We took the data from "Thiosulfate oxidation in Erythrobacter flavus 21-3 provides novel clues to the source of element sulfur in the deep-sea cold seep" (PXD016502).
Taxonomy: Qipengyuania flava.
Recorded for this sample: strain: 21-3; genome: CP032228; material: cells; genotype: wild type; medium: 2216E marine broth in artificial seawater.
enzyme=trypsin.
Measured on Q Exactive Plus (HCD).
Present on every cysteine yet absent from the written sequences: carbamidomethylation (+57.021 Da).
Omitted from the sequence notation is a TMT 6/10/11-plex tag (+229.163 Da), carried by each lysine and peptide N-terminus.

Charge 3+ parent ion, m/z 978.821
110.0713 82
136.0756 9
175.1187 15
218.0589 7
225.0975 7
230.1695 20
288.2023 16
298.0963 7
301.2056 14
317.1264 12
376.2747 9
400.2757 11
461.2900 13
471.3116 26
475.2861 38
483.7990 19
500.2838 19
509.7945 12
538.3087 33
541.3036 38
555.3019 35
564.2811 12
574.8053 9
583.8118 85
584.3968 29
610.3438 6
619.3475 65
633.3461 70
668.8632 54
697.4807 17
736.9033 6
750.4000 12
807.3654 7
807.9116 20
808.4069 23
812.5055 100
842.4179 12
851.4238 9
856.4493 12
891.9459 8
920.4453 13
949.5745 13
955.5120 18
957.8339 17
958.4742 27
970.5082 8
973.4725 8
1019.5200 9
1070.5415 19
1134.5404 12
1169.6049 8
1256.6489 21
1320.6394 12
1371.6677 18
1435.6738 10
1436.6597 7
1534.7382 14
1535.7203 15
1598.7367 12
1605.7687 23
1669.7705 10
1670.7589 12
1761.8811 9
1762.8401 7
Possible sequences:
* AVAILDHCGVAYDSVDVLQDM[Oxidation]EIR | confident
Modifications: oxidation on M21
Calculated monoisotopic mass: 2933.4466 Da
Matched intensity: 76%
Order taken from the database: Q19-D20, M21-E22
Peaks accounted for: Imm-H 110.0713 | Imm-Y 136.0756 | y1 175.1187 | CG internal 218.0589 | cleaved tag 230.1695 | y2 288.2023 | HC internal 298.0963 | b1 301.2056 | CGV internal 317.1264 | b2 400.2757 | b3 471.3116 | b7++ 475.2861 | y4-CH4SO 500.2838 | b8++ 555.3019 | y4 564.2811 | b9-H2O++ 574.8053 | b9++ 583.8118 | b4 584.3968 | b10++ 633.3461 | b11++ 668.8632 | b5 697.4807 | b12++ 750.4000 | y6 807.3654 | b13++ 807.9116 | b13++ iso1 808.4069 | b6 812.5055 | b14-H2O++ 842.4179 | b14++ 851.4238 | y7-CH4SO 856.4493 | b15-H2O++ 891.9459 | y7 920.4453 | b7 949.5745 | b16++ 958.4742 | y8 1019.5200 | y9-CH4SO 1070.5415 | y9 1134.5404 | y11-CH4SO 1256.6489 | y11 1320.6394 | b23-H2O++ 1371.6677 | y12 1435.6738 | y13-CH4SO 1534.7382 | y13 1598.7367 | y14-CH4SO 1605.7687 | y14 1669.7705